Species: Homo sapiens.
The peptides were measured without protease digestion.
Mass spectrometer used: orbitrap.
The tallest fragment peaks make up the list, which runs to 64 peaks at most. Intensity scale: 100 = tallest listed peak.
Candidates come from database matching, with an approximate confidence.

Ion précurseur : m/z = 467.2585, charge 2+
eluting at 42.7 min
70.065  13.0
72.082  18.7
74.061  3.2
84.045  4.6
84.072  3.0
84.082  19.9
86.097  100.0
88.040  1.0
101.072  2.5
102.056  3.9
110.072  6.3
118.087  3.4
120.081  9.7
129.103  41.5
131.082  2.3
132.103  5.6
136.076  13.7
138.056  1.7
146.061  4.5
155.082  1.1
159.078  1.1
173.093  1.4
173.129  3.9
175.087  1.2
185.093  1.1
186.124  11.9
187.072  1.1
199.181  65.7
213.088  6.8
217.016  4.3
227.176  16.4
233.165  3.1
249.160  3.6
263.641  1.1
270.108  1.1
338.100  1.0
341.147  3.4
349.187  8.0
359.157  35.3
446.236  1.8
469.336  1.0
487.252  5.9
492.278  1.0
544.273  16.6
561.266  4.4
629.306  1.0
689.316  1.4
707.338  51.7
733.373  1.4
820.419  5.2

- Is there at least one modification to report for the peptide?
  Negative.

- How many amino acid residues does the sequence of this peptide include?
  Number of residues: 9.

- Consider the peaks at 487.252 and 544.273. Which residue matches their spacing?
  The interval measures 57.021 and matches glycine (G), residue mass 57.021.

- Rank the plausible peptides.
  LLYGKPDGA 99%

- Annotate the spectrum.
  86.097: imm L/I
199.181: a2
707.338: y7
359.157: y4
84.082: imm K-17
544.273: y6
227.176: b2
136.076: imm Y
70.065: imm P
186.124: internal GK
349.187: internal YGK
213.088: internal PD
487.252: y5
820.419: y8
341.147: y4-18
185.093: internal PD-28
270.108: internal PDG
88.040: imm D

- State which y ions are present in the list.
  y4, y5, y6, y7 and y8.